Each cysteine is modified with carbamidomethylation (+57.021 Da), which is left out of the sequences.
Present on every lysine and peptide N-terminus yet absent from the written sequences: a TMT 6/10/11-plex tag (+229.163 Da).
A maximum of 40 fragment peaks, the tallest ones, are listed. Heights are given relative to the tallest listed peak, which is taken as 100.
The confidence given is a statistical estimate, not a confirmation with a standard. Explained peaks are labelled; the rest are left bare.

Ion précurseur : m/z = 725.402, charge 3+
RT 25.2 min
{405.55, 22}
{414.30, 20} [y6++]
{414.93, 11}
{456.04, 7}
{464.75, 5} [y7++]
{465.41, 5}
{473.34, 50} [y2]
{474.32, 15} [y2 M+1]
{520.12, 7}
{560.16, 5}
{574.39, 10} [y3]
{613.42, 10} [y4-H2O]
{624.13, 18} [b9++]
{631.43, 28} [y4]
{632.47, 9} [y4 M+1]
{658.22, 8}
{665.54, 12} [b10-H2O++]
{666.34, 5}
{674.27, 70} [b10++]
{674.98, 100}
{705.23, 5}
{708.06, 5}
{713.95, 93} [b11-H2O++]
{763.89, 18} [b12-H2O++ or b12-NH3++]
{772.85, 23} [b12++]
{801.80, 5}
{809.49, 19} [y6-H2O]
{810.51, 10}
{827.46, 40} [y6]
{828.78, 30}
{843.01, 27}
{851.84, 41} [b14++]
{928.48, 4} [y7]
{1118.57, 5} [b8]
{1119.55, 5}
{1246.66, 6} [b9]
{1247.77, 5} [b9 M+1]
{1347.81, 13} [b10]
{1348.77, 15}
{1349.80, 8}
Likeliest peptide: TEVVMNSQQTPVGTPK, 90%
Modifications: only the fixed ones | Chemical formula: C88[13C]8H162N22[15N]2O30S | Explained intensity: 65% | Bond coverage: 6 of 15 | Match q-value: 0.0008 | Organism: Homo sapiens | Observed mass: 2173.184 Da | Order not shown by the fragments: T1-Q8, P11-V12, P15-K16

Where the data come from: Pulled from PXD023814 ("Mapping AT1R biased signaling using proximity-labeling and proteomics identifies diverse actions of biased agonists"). The sample analysed here came from Homo sapiens. Sample details: material: cells (streptavidin-enriched proximity-labeled proteins); genotype: doxycycline-inducible AT1R-APEX overexpression; extract: biotin-streptavidin enrichment; method: TMT multiplexed labeling, Orbitrap. Peptides were produced with trypsin as the protease. The peptide ions were fragmented by CID. The fragment scans are low resolution (about ±0.5 m/z).